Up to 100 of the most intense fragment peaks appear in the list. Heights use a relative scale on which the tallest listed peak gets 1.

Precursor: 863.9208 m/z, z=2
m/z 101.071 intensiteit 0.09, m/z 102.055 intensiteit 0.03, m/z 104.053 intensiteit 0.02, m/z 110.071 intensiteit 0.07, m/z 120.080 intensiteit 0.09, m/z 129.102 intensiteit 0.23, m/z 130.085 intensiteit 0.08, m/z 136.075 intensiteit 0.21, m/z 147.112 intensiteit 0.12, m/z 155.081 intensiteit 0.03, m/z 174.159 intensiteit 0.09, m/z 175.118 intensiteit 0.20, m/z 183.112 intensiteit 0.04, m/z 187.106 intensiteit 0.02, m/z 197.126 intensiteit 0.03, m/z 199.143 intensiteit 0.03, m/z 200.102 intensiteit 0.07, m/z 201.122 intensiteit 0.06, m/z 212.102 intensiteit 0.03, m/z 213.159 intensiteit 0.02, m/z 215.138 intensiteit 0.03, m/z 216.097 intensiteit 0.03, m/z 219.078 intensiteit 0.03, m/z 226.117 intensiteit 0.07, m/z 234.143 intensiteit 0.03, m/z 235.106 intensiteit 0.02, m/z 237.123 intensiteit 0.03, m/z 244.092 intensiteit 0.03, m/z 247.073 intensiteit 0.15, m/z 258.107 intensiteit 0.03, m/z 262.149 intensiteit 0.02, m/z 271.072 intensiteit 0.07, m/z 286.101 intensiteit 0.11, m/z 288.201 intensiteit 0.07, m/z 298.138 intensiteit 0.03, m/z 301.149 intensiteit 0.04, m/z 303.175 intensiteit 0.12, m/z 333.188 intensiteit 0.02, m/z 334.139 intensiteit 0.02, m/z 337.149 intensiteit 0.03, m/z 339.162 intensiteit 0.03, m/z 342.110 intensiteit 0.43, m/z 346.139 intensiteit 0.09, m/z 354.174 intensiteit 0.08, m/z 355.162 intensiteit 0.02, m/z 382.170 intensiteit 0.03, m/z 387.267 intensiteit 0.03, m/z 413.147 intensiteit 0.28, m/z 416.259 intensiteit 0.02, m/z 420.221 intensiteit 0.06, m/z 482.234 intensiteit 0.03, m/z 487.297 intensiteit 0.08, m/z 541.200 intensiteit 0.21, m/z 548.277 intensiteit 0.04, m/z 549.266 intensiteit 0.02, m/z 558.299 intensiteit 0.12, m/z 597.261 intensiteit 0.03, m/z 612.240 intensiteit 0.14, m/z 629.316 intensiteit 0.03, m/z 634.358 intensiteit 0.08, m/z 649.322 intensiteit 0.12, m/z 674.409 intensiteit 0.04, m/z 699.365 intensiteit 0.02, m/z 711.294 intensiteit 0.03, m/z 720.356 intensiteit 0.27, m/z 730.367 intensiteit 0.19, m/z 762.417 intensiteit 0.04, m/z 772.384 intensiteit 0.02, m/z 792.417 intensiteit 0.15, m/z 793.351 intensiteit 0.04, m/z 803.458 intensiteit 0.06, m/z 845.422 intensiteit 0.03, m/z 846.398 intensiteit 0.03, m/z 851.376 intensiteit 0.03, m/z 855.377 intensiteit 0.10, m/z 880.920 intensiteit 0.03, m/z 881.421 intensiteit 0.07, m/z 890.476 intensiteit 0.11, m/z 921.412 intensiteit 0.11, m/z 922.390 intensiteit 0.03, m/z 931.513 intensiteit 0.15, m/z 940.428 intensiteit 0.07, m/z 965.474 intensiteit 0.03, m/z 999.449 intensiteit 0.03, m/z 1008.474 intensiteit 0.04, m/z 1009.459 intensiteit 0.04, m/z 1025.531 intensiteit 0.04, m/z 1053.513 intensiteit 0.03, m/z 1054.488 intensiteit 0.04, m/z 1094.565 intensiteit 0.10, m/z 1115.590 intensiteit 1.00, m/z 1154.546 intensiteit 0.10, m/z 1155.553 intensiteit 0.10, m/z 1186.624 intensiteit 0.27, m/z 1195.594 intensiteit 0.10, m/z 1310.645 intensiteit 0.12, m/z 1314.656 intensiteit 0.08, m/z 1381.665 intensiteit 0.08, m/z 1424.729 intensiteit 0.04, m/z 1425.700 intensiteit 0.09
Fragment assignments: y1 = 175.118, y2 = 288.201, y3 = 387.267, y6 = 674.409, y7 = 803.458, y8 = 931.513, y9 = 1094.565, y11 = 1310.645, y12 = 1381.665, b2 = 247.073, b3 = 346.139, a2 = 219.078, imm(Q) = 101.071, imm(E) = 102.055, imm(M) = 104.053, imm(Y) = 136.075
Top candidate: MDVADTYQESSLVIR
Est. probability: 99%
Molecular formula: C73H119N19O27S | Calculated monoisotopic mass: 1725.8244 Da | Intensity explained: 17% | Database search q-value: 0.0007 | Taxon: Vibrio cholerae | Neutral mass: 1725.827 Da | Order taken from the database: M1-D2, D5-T6, S10-L12

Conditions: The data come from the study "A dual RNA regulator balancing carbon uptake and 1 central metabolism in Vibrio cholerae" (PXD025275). The sample was prepared from Vibrio cholerae O1 biovar El Tor str. N16961. The sample: material: cell lysate immunoprecipitate; genotype: wild type with SPA-tagged vcdP over-expression plasmid; treatment: anti-FLAG pull-down; medium: LB; time: mid-log phase. Enzymatic digestion was performed using trypsin. Setup: Q Exactive Plus, HCD.